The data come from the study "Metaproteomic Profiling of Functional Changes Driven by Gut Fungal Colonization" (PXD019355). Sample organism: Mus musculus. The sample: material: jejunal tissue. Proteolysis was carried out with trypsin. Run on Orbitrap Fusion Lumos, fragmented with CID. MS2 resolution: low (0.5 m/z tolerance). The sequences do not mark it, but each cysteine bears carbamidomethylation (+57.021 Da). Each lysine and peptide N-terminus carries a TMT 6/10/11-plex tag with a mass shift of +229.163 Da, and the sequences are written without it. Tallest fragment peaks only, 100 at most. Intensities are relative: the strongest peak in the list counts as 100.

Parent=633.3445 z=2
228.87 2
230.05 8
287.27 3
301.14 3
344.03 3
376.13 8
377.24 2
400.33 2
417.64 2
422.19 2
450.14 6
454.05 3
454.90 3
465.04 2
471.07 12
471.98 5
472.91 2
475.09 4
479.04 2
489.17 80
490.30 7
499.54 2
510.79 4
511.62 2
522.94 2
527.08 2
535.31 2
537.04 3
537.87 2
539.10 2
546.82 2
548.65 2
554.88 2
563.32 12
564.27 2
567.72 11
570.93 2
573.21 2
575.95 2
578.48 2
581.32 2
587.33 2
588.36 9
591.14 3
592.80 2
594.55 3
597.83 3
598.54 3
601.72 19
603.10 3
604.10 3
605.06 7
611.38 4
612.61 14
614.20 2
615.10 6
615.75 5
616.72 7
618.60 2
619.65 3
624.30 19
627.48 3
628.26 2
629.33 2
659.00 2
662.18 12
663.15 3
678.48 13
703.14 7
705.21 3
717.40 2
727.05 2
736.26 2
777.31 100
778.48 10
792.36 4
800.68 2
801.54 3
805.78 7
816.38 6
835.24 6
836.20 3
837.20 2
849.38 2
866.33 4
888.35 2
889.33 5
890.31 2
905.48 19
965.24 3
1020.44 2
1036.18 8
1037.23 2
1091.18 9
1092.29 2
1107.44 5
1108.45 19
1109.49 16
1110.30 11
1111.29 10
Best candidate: GYLVDQWR, 99%
Modifications: only the fixed ones
Calculated monoisotopic mass: 1264.6767 Da
Precursor error: -1.8 ppm
Explained intensity: 45%
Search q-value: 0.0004
Protein: Angiotensin-converting enzyme (Ace, P09470)
Position in protein: 473-480
Neutral mass: 1264.674 Da
Specificity: one end was not made by the enzyme
Stretches of unproven order: W7-R8
Explained peaks: b5 = 777.31; y3 = 489.17; prec-H2O^2+ = 624.30; b6 = 905.48; b3 = 563.32; y3-H2O = 471.07; b4 = 662.18; b5 M+1 = 778.48; b2 = 450.14; y6 = 816.38; y3-H2O M+1 = 471.98; y2-NH3 = 344.03; b4 M+1 = 663.15; b1 = 287.27; a3 = 535.31; b3 M+1 = 564.27